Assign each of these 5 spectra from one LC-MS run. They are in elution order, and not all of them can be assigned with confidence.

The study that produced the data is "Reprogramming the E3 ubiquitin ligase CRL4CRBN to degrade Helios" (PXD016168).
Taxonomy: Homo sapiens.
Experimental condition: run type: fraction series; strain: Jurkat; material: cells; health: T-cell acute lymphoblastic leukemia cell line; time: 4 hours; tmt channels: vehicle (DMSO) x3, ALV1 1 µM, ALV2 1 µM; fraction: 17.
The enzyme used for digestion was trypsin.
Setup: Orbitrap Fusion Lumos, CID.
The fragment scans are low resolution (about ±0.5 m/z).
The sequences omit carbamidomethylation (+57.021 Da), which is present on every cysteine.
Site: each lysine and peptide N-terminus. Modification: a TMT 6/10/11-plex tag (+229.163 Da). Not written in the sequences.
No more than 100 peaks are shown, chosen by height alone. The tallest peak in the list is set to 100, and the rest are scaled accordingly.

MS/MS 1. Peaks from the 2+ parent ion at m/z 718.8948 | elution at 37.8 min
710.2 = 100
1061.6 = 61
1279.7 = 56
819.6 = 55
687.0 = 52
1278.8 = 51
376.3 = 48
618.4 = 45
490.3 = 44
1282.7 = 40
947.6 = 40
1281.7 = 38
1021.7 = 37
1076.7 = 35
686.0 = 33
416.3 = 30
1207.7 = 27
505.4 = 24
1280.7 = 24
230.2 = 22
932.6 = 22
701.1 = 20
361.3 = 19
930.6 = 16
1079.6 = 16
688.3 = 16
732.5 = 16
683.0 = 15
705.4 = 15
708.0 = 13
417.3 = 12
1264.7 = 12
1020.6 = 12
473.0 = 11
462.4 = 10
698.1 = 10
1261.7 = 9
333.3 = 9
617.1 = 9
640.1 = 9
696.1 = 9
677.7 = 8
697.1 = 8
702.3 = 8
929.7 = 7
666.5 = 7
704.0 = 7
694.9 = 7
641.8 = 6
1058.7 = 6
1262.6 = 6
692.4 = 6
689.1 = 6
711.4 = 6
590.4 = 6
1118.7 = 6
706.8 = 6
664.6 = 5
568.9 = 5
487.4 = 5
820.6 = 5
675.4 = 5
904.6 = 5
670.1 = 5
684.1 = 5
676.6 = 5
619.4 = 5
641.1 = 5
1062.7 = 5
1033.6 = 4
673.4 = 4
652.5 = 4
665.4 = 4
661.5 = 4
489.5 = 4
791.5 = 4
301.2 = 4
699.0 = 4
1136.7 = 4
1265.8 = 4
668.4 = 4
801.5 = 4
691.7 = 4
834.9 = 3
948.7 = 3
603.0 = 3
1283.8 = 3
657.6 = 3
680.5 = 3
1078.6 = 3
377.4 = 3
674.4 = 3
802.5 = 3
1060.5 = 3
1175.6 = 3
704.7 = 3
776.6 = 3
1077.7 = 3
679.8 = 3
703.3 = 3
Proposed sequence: MEQSNLEK
Posterior probability: 99%
Elemental formula: C55[13C]8H107N13[15N]2O20S; Bonds covered: 6 of 7; Organism: Homo sapiens
Peak labels: y1 at 376.3, y2 at 505.4, y4 at 732.5, y5 at 819.6, y6 at 947.6, y7 at 1076.7, b1 at 361.3, b2 at 490.3, b4 at 705.4, b6 at 932.6, b7 at 1061.6, y2-H2O at 487.4, y6-H2O at 929.7, y6-NH3 at 930.6, y7-H2O at 1058.7, a1 at 333.3, a2 at 462.4, a3 at 590.4, a6 at 904.6, a7 at 1033.6, b3 or y3 at 618.4, precursor-H2O++ at 710.2, y1 13C at 377.4, y5 13C at 820.6, y6 13C at 948.7, b7 13C at 1062.7, y7 13C at 1077.7

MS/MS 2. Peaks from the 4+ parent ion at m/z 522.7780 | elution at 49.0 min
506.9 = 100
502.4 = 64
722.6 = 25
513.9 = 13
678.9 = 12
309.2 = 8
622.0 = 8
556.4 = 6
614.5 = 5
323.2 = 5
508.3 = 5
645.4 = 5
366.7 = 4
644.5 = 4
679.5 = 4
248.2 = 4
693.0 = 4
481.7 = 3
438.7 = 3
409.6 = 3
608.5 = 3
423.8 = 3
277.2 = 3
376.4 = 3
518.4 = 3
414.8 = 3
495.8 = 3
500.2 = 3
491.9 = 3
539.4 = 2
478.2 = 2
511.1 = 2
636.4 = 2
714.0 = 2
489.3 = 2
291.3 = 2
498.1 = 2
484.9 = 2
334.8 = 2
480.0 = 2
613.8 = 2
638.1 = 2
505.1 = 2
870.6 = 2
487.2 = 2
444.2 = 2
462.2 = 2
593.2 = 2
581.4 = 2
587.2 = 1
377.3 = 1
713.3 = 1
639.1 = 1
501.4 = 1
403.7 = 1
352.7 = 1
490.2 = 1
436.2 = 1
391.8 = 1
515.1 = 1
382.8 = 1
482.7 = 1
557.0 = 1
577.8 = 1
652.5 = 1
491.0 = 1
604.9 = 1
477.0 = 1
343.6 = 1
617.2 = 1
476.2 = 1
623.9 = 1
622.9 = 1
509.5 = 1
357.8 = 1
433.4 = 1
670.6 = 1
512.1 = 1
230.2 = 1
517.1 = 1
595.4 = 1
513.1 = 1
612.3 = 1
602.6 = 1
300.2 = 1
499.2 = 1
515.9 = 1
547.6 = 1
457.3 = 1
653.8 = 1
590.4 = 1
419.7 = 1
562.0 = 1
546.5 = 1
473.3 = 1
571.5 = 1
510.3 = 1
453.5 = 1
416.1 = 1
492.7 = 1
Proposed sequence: unassigned

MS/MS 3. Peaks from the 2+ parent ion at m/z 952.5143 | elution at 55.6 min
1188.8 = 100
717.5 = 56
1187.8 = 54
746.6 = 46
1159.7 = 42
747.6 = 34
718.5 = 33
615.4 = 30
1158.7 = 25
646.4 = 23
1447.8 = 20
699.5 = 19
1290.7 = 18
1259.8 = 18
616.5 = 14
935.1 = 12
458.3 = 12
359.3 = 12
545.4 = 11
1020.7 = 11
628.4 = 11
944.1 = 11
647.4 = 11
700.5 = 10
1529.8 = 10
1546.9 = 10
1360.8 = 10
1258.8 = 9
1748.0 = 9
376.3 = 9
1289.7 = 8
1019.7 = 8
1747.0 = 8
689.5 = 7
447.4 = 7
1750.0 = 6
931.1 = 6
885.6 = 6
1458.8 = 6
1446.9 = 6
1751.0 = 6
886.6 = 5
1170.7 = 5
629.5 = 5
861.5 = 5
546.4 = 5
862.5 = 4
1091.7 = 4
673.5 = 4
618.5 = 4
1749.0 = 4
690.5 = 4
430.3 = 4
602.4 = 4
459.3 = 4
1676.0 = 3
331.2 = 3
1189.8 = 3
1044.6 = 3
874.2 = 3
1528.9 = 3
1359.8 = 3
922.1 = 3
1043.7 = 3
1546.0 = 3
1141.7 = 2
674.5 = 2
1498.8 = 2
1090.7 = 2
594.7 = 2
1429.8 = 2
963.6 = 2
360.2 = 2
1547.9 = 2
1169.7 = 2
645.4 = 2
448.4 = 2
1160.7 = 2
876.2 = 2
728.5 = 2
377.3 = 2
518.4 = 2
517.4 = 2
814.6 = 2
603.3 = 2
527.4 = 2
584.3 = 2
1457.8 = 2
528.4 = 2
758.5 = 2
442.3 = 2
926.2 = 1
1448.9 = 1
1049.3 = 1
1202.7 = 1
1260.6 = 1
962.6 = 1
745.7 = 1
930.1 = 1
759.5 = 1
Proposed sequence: EVSTAPAGTDMPAAK
Posterior probability: 99%
Elemental formula: C76[13C]8H140N18[15N]2O27S; Bonds covered: 12 of 14; Organism: Homo sapiens
Peak labels: y1 at 376.3, y2 at 447.4, y4 at 615.4, y5 at 746.6, y6 at 861.5, y8 at 1019.7, y9 at 1090.7, y10 at 1187.8, y11 at 1258.8, y12 at 1359.8, y13 at 1446.9, y14 at 1546.0, b1 at 359.3, b2 at 458.3, b3 at 545.4, b4 at 646.4, b5 at 717.5, b6 at 814.6, b7 at 885.6, b9 at 1043.7, b10 at 1158.7, b11 at 1289.7, b13 at 1457.8, y5-H2O at 728.5, y10-H2O at 1169.7, y10-NH3 at 1170.7, b3-H2O at 527.4, b4-H2O at 628.4, b5-H2O at 699.5, a1 at 331.2, a3 at 517.4, a4 at 618.5, a5 at 689.5, b1 13C at 360.2, y1 13C at 377.3, y2 13C at 448.4, b2 13C at 459.3, b3 13C at 546.4, y4 13C at 616.5, b4-H2O 13C at 629.5, b4 13C at 647.4, b5-H2O 13C at 700.5, b5 13C at 718.5

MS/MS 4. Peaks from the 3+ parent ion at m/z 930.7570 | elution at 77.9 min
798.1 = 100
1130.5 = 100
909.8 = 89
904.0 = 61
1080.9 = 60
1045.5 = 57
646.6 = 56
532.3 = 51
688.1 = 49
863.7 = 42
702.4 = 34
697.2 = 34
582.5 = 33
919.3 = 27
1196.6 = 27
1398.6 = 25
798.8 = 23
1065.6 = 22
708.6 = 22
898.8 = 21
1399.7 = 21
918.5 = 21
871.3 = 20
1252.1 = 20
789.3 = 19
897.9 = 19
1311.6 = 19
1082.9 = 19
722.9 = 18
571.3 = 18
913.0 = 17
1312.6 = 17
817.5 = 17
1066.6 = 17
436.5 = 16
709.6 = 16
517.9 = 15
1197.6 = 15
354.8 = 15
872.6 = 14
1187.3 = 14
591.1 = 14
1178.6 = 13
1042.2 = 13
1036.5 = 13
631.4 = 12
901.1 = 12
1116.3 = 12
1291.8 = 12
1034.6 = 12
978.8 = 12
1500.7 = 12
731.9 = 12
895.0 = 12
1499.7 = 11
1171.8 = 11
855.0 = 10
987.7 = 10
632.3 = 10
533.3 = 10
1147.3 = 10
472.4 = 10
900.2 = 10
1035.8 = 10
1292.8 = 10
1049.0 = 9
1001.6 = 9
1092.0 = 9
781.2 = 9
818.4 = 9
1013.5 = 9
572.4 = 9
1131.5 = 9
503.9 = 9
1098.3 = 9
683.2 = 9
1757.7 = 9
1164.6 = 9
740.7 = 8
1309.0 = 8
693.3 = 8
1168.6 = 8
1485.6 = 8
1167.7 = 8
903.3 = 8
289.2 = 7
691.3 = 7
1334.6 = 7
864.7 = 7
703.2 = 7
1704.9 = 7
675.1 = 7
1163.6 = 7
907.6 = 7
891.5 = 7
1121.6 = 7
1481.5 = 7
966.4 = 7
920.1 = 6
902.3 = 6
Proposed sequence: ELVHYYEQTSDMM[+15.9949]TDAVNENR
Posterior probability: 98%
Elemental formula: C114[13C]4H181N30[15N]O43S2; Bonds covered: 18 of 20; Organism: Homo sapiens
Peak labels: y2 at 289.2, y4 at 532.3, y5 at 631.4, y6 at 702.4, y7 at 817.5, y8 at 918.5, y9 at 1065.6, y10 at 1196.6, y11 at 1311.6, y12 at 1398.6, y13 at 1499.7, y17++ at 1042.2, b2 at 472.4, b3 at 571.3, b4 at 708.6, b4++ at 354.8, b5++ at 436.5, b6 at 1034.6, b6++ at 517.9, b7 at 1163.6, b7++ at 582.5, b8 at 1291.8, b8++ at 646.6, b9++ at 697.2, b11++ at 798.1, b12++ at 863.7, b14++ at 987.7, b16++ at 1080.9, b17++ at 1130.5, b18++ at 1187.3, b10++ or y18+++ at 740.7, y4 13C at 533.3, b3 13C at 572.4, y7 13C at 818.4, b6 13C at 1035.8, y9 13C at 1066.6, y10 13C at 1197.6, b8 13C at 1292.8, y11 13C at 1312.6, y12 13C at 1399.7, y13 13C at 1500.7

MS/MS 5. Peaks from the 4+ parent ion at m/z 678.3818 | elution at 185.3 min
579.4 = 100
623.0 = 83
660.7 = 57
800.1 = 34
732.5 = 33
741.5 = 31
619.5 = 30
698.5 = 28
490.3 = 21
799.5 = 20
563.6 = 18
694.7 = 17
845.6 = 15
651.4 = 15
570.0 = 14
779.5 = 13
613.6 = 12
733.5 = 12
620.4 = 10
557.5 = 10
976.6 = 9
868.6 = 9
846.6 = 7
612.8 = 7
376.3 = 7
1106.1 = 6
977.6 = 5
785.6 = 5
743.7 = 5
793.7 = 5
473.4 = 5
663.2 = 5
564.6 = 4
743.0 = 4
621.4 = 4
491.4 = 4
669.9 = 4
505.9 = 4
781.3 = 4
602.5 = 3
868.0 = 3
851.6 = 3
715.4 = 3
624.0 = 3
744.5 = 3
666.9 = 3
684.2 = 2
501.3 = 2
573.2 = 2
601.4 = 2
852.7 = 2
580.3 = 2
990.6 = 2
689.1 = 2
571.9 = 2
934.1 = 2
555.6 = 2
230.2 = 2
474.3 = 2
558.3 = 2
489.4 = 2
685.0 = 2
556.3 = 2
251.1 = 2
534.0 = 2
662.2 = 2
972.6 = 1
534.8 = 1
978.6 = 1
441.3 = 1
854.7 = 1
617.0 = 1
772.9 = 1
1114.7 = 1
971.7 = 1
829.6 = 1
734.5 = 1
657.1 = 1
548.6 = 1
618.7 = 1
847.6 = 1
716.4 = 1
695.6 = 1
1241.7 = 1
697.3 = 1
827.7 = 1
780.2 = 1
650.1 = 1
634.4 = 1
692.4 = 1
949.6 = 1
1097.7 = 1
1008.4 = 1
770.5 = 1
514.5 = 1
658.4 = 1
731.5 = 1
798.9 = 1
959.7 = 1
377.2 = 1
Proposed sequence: RDPVALEDVYPIHMILENK
Posterior probability: 99%
Elemental formula: C117[13C]8H202N28[15N]2O34S; Bonds covered: 12 of 18; Organism: Homo sapiens
Peak labels: y1 at 376.3, y2 at 490.3, y3 at 619.5, y4 at 732.5, y5 at 845.6, y6 at 976.6, y7++ at 557.5, y11++ at 793.7, b2 at 501.3, b7++ at 505.9, b8++ at 563.6, b10++ at 694.7, b11++ at 743.0, b12++ at 799.5, b13++ at 868.0, b13+++ at 579.4, b14+++ at 623.0, b15+++ at 660.7, b16+++ at 698.5, b17+++ at 741.5, b18+++ at 779.5, y3-H2O at 601.4, y3-NH3 at 602.5, y4-NH3 at 715.4, y1 13C at 377.2, y2 13C at 491.4, y3 13C at 620.4, y4-NH3 13C at 716.4, y4 13C at 733.5, y5 13C at 846.6, y6 13C at 977.6